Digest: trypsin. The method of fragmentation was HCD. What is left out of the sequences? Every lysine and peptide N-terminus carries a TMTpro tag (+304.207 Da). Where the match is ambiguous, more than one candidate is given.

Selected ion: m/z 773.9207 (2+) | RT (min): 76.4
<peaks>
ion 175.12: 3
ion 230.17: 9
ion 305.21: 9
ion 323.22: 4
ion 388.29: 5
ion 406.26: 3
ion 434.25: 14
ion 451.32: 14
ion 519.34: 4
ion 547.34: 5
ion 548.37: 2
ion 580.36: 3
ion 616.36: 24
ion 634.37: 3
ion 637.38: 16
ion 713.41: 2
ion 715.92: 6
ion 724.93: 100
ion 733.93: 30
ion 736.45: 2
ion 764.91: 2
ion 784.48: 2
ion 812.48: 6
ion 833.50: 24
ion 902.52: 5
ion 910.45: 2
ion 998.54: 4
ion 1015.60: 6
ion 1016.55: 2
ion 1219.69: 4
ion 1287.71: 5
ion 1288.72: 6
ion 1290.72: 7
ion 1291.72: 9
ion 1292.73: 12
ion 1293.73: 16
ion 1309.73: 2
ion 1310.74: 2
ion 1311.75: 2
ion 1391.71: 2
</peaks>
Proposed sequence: EIS(+79.97)PVGEK (99%)
Mods: phosphorylation on S3
Precursor mass error: -2.1 ppm
Intensity explained: 65%
Observed mass: 1545.827 Da
Order not shown by the fragments: none
Fragment ions: 451.32 y(1) +K, 580.36 y(2) +E, 637.38 y(3) +G, 736.45 y(4) +V, 833.50 y(5) +P, 434.25 b(1) +E, 547.34 b(2) +I, 910.45 b(5) +S(+79.97)PV, 902.52 y(6)-H3PO4, 1015.60 y(7)-H3PO4, 616.36 b(3)-H3PO4, 713.41 b(4)-H3PO4, 812.48 b(5)-H3PO4, 998.54 b(7)-H3PO4, 406.26 a(1), 519.34 a(2), 724.93 precursor-H3PO4^2, 764.91 precursor-H2O^2, 305.21 tag ion